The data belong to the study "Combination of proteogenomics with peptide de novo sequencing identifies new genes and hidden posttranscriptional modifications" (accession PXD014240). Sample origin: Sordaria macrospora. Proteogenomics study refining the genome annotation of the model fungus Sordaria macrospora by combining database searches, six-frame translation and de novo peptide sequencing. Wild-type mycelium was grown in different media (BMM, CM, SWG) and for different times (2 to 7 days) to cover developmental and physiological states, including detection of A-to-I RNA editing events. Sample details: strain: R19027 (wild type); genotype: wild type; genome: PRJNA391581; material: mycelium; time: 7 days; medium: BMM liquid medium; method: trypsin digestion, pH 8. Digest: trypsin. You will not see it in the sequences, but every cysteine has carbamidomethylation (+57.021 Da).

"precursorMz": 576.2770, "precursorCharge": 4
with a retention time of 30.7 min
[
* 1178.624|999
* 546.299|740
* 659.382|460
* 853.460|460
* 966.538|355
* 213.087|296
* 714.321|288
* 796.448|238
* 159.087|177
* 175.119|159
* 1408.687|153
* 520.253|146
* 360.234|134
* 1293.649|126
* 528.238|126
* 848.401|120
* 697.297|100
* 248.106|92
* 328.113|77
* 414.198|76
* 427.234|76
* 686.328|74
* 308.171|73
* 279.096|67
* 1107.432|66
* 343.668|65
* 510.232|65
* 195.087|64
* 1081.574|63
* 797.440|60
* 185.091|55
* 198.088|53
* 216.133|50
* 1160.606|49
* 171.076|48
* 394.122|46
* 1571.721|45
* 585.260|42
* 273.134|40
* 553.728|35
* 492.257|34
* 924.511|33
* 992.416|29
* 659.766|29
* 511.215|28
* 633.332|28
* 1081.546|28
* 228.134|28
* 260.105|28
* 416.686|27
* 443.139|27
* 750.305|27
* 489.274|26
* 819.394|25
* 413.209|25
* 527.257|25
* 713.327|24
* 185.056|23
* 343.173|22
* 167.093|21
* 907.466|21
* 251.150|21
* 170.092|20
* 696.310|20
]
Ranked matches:
  QSSKNWYDDPDIGHIGEGKR | 99%
Chemical formula: C99H148N30O34 | Calculated monoisotopic mass: 2301.0774 Da | Mass error: +0.6 ppm | Backbone bonds with an ion: 14 of 19 | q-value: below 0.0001 | Order not fixed by the main ion series: Q1-N5, G18-K19
Fragment annotation: 175.119 (y1); 360.234 (y3); 489.274 (y4); 546.299 (y5); 659.382 (y6); 796.448 (y7); 853.460 (y8); 427.234 (y8^2); 966.538 (y9); 1081.574 (y10); 1178.624 (y11); 1293.649 (y12); 1408.687 (y13); 1571.721 (y14); 273.134 (b5^2); 1160.606 (y11-H2O); 198.088 (b2-H2O); 413.209 (b4-H2O); 414.198 (b4-NH3); 527.257 (b5-H2O); 528.238 (b5-NH3); 713.327 (b6-H2O); 714.321 (b6-NH3); 992.416 (b8-NH3); 1107.432 (b9-NH3); 553.728 (b9-H2O^2); 659.766 (b11-H2O^2); 167.093 (internal GH-CO); 185.091 (internal DP-CO); 195.087 (internal GH); 213.087 (internal DP); 216.133 (internal SK); 251.150 (internal HI); 279.096 (internal YD); 308.171 (internal IGH); 328.113 (internal DDP); 394.122 (internal YDD); 443.139 (internal DDPD); 520.253 (internal PDIGH); 633.332 (internal PDIGHI)